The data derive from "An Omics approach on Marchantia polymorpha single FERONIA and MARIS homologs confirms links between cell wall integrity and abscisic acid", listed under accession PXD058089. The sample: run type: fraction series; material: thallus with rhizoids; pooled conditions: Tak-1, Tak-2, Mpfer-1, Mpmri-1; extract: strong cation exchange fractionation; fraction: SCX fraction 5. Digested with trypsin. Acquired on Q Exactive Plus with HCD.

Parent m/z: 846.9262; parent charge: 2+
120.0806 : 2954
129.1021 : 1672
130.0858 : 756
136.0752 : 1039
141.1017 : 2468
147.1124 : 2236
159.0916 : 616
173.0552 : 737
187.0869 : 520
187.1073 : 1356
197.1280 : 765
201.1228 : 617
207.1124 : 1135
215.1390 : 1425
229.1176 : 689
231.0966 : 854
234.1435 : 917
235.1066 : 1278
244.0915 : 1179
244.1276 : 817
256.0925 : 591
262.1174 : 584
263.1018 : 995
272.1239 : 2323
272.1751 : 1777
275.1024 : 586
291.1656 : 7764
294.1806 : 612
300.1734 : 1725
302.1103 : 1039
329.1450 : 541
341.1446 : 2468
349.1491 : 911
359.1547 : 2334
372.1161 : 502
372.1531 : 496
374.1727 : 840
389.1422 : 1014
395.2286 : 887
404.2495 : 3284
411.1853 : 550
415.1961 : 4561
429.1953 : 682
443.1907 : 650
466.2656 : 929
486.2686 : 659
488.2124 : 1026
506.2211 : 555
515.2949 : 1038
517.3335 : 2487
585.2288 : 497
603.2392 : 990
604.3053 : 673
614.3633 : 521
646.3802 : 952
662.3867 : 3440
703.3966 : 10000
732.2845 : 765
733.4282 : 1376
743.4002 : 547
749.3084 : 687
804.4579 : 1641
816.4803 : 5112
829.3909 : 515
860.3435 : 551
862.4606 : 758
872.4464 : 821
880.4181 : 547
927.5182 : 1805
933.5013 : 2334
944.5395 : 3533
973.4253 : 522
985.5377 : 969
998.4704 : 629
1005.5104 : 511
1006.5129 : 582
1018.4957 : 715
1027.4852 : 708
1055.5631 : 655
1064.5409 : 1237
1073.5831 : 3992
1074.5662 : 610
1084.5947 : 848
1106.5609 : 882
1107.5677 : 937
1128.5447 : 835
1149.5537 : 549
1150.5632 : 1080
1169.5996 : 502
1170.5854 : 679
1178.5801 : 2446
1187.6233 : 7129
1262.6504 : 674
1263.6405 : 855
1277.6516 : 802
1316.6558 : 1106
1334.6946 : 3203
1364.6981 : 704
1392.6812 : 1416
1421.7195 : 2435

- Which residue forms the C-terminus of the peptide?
  Lysine (K).

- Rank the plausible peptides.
  GDVSFNEQIGELIGSK (0.99)

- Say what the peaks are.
  703.3966 y7
291.1656 y3
1187.6233 y11
816.4803 y8
1073.5831 y10
944.5395 y9
404.2495 y4
1334.6946 y12
120.0806 immonium F
517.3335 y5
341.1446 b4-H2O
1421.7195 y13
359.1547 b4
272.1239 b3
147.1124 y1
927.5182 y9-NH3
129.1021 y1-H2O
187.1073 internal-VS
235.1066 internal-SF
244.0915 internal-NE
207.1124 internal-SF-CO
488.2124 b5-H2O
603.2392 b6-NH3
646.3802 y6
234.1435 y2
349.1491 internal-SFN
244.1276 a3
732.2845 b7-NH3
130.0858 y1-NH3
173.0552 b2
749.3084 b7
1055.5631 y10-H2O
262.1174 internal-FN
506.2211 b5
860.3435 b8-NH3
973.4253 b9-NH3
372.1531 internal-NEQ

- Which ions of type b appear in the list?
  b2, b3, b4, b5 and b7.

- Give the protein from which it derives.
  Peptidase A1 domain-containing protein (AXG93_1748s1190, A0A176VK84), residues 624 to 639; it is shared, with other genes numbering 1.